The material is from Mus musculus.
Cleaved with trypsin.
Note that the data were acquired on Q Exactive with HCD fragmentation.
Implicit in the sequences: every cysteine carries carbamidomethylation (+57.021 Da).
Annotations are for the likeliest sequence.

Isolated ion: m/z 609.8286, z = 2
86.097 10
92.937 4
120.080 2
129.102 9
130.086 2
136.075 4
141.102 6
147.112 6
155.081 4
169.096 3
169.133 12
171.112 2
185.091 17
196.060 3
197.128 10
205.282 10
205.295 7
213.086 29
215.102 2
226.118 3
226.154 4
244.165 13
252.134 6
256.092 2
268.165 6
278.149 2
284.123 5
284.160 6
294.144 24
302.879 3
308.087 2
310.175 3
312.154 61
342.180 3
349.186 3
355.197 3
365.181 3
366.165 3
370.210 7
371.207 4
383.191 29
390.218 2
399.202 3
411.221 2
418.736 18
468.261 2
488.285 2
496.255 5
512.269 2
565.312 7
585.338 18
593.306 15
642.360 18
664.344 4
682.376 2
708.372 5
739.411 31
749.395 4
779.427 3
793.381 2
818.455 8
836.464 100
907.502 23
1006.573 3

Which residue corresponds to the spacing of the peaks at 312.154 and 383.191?
The step is 71.037; alanine (A) has residue mass 71.037 and matches it.

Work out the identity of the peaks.
147.112: y1 | 244.165: y2 | 488.285: y4 | 585.338: y5 | 642.360: y6 | 739.411: y7 | 370.210: y7^2 | 836.464: y8 | 418.736: y8^2 | 907.502: y9 | 1006.573: y10 | 213.086: b2 | 312.154: b3 | 383.191: b4 | 129.102: y1-H2O | 130.086: y1-NH3 | 226.154: y2-H2O | 294.144: b3-H2O | 365.181: b4-H2O | 185.091: a2 | 284.160: a3 | 355.197: a4 | 141.102: int AP-CO | 155.081: int PG | 169.096: int AP | 169.133: int PV-CO | 171.112: int VA | 197.128: int PV | 252.134: int PPG | 268.165: int PVA | 342.180: int PPF | 349.186: int PPGP | 399.202: int GPPF | 496.255: int PGPPF | 593.306: int PPGPPF | 120.080: immonium F

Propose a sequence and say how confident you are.
* DPVAPPGPPFPK	0.99

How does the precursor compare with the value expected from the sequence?
Theory gives m/z 609.8295; the error is then -1.5 ppm.